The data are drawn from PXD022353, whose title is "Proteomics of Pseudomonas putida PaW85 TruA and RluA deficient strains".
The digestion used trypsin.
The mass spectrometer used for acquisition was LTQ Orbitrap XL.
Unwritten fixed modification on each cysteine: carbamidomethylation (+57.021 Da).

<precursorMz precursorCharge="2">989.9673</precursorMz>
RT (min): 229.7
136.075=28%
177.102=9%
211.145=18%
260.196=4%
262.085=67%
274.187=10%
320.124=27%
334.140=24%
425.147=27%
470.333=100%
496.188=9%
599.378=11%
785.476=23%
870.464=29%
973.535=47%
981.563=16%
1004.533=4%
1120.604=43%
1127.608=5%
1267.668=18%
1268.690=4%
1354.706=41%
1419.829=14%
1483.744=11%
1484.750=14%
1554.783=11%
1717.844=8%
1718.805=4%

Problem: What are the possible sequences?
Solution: TCYAESFFGMSVEPLIK
How sure: 95%
Next best: nothing close

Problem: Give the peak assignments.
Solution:
y4 470.33
b2 262.09
y9 973.54
y10 1120.60
y12 1354.71
Imm-Y 136.08
b3 425.15
y7 785.48
PL internal 211.15
y11 1267.67
y13 13C 1484.75
y13 1483.74
y5 599.38
y14 1554.78
b4 496.19
y15 1717.84
y2 260.20

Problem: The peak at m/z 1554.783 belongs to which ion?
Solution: Identity of m/z 1554.783: y14 - the last 14 residues (AESFFGMSVEPLIK), charge 1+.